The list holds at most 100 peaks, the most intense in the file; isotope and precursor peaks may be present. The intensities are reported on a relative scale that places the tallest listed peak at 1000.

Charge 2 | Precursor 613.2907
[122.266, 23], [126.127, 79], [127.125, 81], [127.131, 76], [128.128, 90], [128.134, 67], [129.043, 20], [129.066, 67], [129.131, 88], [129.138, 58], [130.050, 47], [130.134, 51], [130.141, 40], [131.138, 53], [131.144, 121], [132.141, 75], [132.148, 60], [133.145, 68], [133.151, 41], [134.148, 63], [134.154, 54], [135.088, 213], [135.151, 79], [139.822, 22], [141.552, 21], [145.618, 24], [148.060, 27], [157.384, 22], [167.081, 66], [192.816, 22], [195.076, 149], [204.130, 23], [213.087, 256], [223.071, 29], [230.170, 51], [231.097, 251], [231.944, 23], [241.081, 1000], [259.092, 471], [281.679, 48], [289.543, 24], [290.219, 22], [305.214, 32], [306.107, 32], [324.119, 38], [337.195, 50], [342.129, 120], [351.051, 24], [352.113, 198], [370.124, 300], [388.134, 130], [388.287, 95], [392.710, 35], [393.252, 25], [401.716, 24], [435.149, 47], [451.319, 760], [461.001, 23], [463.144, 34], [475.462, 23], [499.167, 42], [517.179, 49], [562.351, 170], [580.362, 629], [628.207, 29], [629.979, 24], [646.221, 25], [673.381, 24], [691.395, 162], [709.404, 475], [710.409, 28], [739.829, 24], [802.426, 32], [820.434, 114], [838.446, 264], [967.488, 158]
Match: EEEEEEK(tmtpro) - almost certain, 99%
PTMs: a TMTpro tag on K7
Formula: C44[13C]7H81N9[15N]2O23
Cleavages seen: 5 of 6
Neutral mass: 1224.567 Da
Assigned peaks:
126.127	reporter ion
127.125	reporter ion
127.131	reporter ion
128.128	reporter ion
128.134	reporter ion
129.131	reporter ion
129.138	reporter ion
130.134	reporter ion
130.141	reporter ion
131.138	reporter ion
131.144	reporter ion
132.141	reporter ion
132.148	reporter ion
133.145	reporter ion
133.151	reporter ion
134.148	reporter ion
134.154	reporter ion
135.151	reporter ion
231.097	a2
241.081	b2-H2O
259.092	b2
305.214	intact tag
370.124	b3-H2O
388.134	b3
451.319	y1
499.167	b4-H2O
517.179	b4
562.351	y2-H2O
580.362	y2
628.207	b5-H2O
646.221	b5
691.395	y3-H2O
709.404	y3
710.409	y3 iso1
820.434	y4-H2O
838.446	y4
967.488	y5

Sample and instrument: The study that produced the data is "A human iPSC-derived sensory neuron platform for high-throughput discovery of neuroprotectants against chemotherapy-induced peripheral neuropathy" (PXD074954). Species: Homo sapiens. The proteins underwent trypsin digestion. Fragment spectra were generated by HCD and measured on Orbitrap Ascend.